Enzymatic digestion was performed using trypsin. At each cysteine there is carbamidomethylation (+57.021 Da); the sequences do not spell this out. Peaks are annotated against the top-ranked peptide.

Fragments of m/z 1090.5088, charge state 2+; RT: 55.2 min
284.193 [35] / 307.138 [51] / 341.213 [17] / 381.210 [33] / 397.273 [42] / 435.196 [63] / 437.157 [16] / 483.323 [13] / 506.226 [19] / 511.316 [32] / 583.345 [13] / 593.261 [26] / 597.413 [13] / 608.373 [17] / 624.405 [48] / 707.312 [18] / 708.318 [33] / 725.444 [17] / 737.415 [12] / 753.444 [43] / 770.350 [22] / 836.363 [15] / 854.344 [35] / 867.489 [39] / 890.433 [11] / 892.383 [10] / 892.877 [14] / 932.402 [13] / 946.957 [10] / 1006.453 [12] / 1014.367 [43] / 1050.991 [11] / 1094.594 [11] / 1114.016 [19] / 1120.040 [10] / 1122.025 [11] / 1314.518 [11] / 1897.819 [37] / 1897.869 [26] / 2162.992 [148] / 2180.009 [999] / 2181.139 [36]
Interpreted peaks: 284.193 = b3+ | 307.138 = y2+ | 341.213 = int IIN | 397.273 = b4+ | 435.196 = y3+ | 483.323 = a5+ | 506.226 = y4+ | 511.316 = b5+ | 593.261 = y5+ | 624.405 = b6+ | 707.312 = y6+ | 725.444 = a7+ | 753.444 = b7+ | 854.344 = y7+ | 867.489 = b8+ | 892.383 = y15++ | 892.877 = y15++ iso1 | 1014.367 = y8+
Candidate peptides:
#1 GIIINLENGELCM[Oxidation]NSAQCK	0.99
Theoretical neutral mass: 2179.0072 Da
Protein: Colipase (CLPS, P04118)
Precursor neutral mass: 2179.003 Da
Order taken from the database: G1-I3, G9-L11, C18-K19